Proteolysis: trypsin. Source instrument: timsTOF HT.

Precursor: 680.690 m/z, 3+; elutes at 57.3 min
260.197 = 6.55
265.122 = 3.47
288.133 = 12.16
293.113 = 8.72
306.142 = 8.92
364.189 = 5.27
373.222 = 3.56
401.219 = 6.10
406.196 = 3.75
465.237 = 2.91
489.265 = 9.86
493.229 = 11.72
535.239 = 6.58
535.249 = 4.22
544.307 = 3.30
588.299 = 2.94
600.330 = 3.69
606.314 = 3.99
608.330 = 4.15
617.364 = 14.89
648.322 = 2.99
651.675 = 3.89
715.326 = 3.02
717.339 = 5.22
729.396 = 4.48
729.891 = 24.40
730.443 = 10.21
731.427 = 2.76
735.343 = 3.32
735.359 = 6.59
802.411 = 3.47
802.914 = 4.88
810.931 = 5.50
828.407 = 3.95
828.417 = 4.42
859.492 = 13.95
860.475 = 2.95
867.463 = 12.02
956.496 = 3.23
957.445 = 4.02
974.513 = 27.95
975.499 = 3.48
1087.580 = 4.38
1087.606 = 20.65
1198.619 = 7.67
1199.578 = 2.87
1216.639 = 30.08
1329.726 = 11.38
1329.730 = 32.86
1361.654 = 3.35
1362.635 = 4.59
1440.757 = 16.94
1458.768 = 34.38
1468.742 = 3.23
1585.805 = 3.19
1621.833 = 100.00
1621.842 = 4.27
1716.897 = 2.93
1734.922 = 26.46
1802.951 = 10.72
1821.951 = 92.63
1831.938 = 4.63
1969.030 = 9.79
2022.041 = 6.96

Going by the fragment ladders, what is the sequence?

The precursor's neutral mass is 2039.048 Da, given m/z 680.690 and charge 3+.

y series, reading in from the C-terminus, initial value water plus a proton (19.018):
y2 260.197: +241.179 = maybe K + L/I; order not shown
y4 489.265: +229.068 = maybe D + N; order not shown
y5 617.364: +128.099 = K
y6 730.443: +113.079 = L/I
y7 859.492: +129.049 = maybe E
y8 974.513: +115.021 = D
y9 1087.606: +113.093 = L/I
y10 1216.639: +129.033 = E
y11 1329.726: +113.087 = L/I
y12 1458.768: +129.042 = E
y13 1621.833: +163.065 = Y
y14 1734.922: +113.089 = L/I
y15 1821.951: +87.029 = S
y16 1969.030: +147.079 = F
End of the y ladder to MH+: 71.03 = A

Together the steps give AFSLYELELD<129.049>LK<229.068><241.179>, with each open stretch written as its mass. Mass does not tell L from I, so L stands for either.

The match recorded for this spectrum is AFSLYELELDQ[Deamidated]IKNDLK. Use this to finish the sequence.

Q[Deamidated] weighs 129.043, for the gap of 129.049.
ND weighs 229.070, for the gap of 229.068.
LK weighs 241.179, for the gap of 241.179.
Its calculated mass is 2039.046 Da, and the precursor gives 2039.048.

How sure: 98%
Fragment assignments: [(260.197, "y2"), (489.265, "y4"), (617.364, "y5"), (730.443, "y6"), (859.492, "y7"), (974.513, "y8"), (1087.606, "y9"), (544.307, "y9^2+"), (1216.639, "y10"), (1329.726, "y11"), (1458.768, "y12"), (729.891, "y12^2+"), (1621.833, "y13"), (1734.922, "y14"), (1821.951, "y15"), (1969.030, "y16"), (306.142, "b3"), (600.330, "y5-NH3"), (956.496, "y8-H2O"), (1198.619, "y10-H2O"), (1440.757, "y12-H2O"), (802.411, "y13-H2O^2+"), (802.914, "y13-NH3^2+"), (1716.897, "y14-H2O"), (288.133, "b3-H2O"), (401.219, "b4-H2O"), (293.113, "int. YE"), (364.189, "int. SLY"), (406.196, "int. LYE"), (493.229, "int. SLYE"), (535.239, "int. YELE")]